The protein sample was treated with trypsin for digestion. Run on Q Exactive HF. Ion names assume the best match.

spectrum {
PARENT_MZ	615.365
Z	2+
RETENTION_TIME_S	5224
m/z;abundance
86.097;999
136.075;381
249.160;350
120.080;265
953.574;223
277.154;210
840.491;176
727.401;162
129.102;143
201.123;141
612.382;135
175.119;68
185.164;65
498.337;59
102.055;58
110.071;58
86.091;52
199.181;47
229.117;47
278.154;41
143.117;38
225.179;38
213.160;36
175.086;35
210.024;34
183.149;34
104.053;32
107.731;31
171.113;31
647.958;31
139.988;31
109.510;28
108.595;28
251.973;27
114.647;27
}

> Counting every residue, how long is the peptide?
Peptide length = 10 residues.

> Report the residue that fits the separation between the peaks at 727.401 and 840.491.
The gap equals 113.090 and corresponds to leucine or isoleucine (L/I), which has a residue mass of 113.084.

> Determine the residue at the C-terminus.
Arginine, i.e. R.

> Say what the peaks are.
y1+ = 175.119, y4+ = 498.337, y5+ = 612.382, y6+ = 727.401, y7+ = 840.491, y8+ = 953.574, b2+ = 277.154, a2+ = 249.160, int LD-CO = 201.123, int LD = 229.117, immonium L/I = 86.097, immonium Y = 136.075

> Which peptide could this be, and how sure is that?
LYLLDNPLLR
Match confidence: very strong, 99%

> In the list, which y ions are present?
y1, y4, y5, y6, y7 and y8.

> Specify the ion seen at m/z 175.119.
The peak at m/z 175.119 is assigned to y1+, which represents the last residue (R), charge 1+.

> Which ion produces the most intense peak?
At m/z 86.097: immonium L/I, corresponding to the immonium ion of leucine or isoleucine.

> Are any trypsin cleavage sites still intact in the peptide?
There are none.